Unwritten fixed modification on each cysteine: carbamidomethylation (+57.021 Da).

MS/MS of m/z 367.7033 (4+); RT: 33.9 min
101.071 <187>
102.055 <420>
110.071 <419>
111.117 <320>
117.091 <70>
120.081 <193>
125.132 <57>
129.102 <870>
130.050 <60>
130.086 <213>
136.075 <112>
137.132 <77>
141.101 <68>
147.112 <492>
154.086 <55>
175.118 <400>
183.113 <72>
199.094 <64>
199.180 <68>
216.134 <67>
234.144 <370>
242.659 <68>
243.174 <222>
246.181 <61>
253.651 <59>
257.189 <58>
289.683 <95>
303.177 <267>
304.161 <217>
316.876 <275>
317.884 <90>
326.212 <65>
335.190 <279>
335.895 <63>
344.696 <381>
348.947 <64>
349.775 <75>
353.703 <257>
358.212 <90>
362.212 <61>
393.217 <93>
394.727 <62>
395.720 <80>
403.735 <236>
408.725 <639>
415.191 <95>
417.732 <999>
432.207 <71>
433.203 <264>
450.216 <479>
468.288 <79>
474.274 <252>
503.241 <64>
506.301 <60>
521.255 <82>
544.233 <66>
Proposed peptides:
* RLPTHTQLADTSK | confident, 99%
Molecular formula: C62H106N20O21
Calculated mass: 1466.7841 Da
Mass error: -0.0 ppm
Cleavages seen: 9 of 12
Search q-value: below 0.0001
Protein match: Muscular LMNA-interacting protein (MLIP, Q5VWP3)
Residues: 53-65
Protein's organism: Homo sapiens
Observed mass: 1466.784 Da
Residues whose order the peaks leave open: R1-T4
Peak labels:
101.07  immonium Q
110.07  immonium H
129.10  y1-H2O
130.09  y1-NH3
147.11  y1
175.12  b3-H2O^2
216.13  y2-H2O
234.14  y2
303.18  b5^2
335.19  y3
344.70  b6-H2O^2
353.70  b6^2
408.73  b7-H2O^2
417.73  b7^2
432.21  y4-H2O
450.22  y4
468.29  b4
474.27  b8^2
503.24  y5-H2O
521.26  y5

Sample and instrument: The study covers Homo sapiens and Mus musculus. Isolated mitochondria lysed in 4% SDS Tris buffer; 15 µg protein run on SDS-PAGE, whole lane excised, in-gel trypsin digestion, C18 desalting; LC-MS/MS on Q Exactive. The sample: material: iPSC-derived cardiomyocytes; time: day 105 of differentiation; extract: mitochondria-enriched protein extract. Proteolytic enzyme: trypsin. Analysis was carried out on Q Exactive.